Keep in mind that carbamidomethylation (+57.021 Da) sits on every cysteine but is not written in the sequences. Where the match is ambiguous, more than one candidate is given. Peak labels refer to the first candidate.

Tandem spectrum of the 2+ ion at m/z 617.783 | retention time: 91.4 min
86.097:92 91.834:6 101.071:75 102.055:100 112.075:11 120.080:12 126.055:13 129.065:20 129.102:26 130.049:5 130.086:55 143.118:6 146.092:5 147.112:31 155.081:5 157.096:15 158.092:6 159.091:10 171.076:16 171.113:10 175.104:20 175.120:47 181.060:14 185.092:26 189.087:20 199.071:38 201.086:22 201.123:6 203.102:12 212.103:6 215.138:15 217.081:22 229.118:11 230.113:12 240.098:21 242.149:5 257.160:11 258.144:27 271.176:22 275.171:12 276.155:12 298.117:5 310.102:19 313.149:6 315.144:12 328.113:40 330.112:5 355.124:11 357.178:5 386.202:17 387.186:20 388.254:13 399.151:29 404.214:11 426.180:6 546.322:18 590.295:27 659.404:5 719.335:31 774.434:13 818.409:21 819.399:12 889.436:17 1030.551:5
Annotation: 101.071 is imm. Q; 102.055 is a_1; 129.102 is y_1-H2O; 130.086 is y_1-NH3; 143.118 is int(AV-CO); 147.112 is y_1; 159.091 is imm. W; 171.113 is int(AV); 189.087 is a_2; 199.071 is b_2-H2O; 201.086 is int(EA); 201.123 is int(VE-CO); 217.081 is b_2; 229.118 is int(VE); 257.160 is y_2-H2O; 258.144 is y_2-NH3; 275.171 is y_2; 328.113 is b_3-H2O; 386.202 is y_3-H2O; 387.186 is y_3-NH3; 399.151 is b_4-H2O; 404.214 is y_3; 590.295 is y_4; 719.335 is y_5; 818.409 is y_6; 889.436 is y_7
Suggested sequence: ESEAVEWQ[Deamidated]QK
Confidence in the match: 85%
Lower-ranked matches: ESEAVEWQQ[Deamidated]K - 10%
Chemical formula: C53H79N13O21 | Explained intensity: 56% | Backbone bonds with an ion: 8 of 9 | Protein: Moesin (MSN, P26038)
Probable co-eluting peptide: TTQQDLSALQK, 2+, precursor 616.83. Ions: 203.102 is b_2; 388.254 is y_3; 546.322 is y_5; 659.404 is y_6; 774.434 is y_7; 1030.551 is y_9

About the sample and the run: This one is from Homo sapiens. Experimental condition: method: SILAC spike-in standard, Q Exactive LC-MS/MS. The proteins had been digested by trypsin. Fragmentation method: HCD.